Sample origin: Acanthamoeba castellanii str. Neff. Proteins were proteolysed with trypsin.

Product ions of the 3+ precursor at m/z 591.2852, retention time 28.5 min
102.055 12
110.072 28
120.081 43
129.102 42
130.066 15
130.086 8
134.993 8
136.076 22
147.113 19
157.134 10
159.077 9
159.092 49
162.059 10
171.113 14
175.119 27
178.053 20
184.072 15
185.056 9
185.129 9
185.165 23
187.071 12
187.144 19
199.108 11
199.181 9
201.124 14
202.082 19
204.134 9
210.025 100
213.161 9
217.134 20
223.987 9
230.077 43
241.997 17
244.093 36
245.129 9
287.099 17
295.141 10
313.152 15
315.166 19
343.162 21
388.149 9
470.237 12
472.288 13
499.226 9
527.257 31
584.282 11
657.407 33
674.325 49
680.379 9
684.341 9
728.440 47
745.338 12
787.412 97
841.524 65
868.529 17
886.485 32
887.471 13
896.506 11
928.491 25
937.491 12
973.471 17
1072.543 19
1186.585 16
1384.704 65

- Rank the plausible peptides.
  {"NDGTPTNWVLFGHEGK": "99%"}

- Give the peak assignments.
  - 102.055: immonium E
- 110.072: immonium H
- 120.081: immonium F
- 129.102: y1-H2O
- 130.086: y1-NH3
- 147.113: y1
- 159.077: internal GT
- 159.092: immonium W
- 171.113: internal TP-CO
- 185.165: internal VL-CO
- 187.071: internal EG
- 199.108: internal TP
- 202.082: a2
- 204.134: y2
- 213.161: internal VL
- 230.077: b2
- 287.099: b3
- 295.141: internal PTN-H2O
- 313.152: internal PTN
- 315.166: y3-H2O
- 388.149: b4
- 470.237: y4
- 527.257: y5
- 674.325: y6
- 684.341: y12-NH3^2
- 787.412: y7
- 886.485: y8
- 1186.585: y10
- 1384.704: y12